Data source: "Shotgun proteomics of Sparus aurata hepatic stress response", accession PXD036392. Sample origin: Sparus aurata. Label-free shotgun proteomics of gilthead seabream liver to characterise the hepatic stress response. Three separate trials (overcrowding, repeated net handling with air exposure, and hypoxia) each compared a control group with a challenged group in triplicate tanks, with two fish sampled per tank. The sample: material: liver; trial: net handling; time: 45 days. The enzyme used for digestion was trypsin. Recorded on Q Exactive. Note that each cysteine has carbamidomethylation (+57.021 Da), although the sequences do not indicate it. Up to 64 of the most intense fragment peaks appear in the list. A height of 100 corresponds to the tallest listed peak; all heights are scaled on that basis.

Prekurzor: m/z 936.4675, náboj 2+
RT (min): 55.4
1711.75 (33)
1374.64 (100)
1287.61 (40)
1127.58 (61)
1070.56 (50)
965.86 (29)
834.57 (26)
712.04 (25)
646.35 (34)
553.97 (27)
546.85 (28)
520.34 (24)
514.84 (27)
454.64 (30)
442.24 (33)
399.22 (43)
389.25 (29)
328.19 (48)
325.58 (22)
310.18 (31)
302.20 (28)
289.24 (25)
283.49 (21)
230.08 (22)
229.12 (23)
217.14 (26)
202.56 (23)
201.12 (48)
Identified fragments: 1374.64 -> y12, 1127.58 -> y10, 1070.56 -> y9, 328.19 -> b3, 201.12 -> a2, 399.22 -> b4, 1287.61 -> y11, 646.35 -> y5, 310.18 -> b3-H2O, 389.25 -> y3, 229.12 -> b2
Rank 1: EVVAVSCGPQQAQETIR, 0.99
Precursor error: -0.1 ppm
Explained intensity: 53%
Backbone bonds with an ion: 9 of 16
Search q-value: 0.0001
Species: Sparus aurata
Measured neutral mass: 1870.920 Da